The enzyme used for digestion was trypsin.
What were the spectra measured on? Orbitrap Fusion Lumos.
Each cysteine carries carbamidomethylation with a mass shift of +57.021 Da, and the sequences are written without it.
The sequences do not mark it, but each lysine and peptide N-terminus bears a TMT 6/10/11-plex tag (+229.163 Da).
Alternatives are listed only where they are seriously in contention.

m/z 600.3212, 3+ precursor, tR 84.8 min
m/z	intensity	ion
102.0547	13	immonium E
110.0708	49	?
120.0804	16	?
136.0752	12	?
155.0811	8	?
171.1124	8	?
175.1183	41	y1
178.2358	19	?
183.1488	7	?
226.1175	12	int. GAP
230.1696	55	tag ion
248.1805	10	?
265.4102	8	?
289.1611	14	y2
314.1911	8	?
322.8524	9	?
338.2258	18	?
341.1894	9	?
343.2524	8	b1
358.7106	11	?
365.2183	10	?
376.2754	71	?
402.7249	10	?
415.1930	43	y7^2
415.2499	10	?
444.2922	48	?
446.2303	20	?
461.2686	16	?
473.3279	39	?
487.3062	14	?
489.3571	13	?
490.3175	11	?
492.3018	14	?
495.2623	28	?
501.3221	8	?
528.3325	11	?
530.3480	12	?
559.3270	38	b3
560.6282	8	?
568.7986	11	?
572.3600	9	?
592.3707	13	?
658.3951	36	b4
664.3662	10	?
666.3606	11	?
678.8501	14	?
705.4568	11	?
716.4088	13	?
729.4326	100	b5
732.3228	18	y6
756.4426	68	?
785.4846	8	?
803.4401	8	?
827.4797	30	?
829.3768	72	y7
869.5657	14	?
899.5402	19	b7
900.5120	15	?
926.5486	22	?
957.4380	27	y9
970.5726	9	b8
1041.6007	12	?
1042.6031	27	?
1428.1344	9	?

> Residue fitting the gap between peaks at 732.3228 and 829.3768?
The spacing of 97.0540 matches proline (P), whose residue mass is 97.0528.

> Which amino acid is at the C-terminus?
R = arginine.

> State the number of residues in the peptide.
Number of residues: 15.

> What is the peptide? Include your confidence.
LTDVAIGAPGEQENR (confidence 0.99)
Probably mixed in: GQILDAVVR/2 at m/z 600.37, with 415.2499 -> b2 | 444.2922 -> y4 | 528.3325 -> b3 | 756.4426 -> b5 | 785.4846 -> y7 | 827.4797 -> b6 | 926.5486 -> b7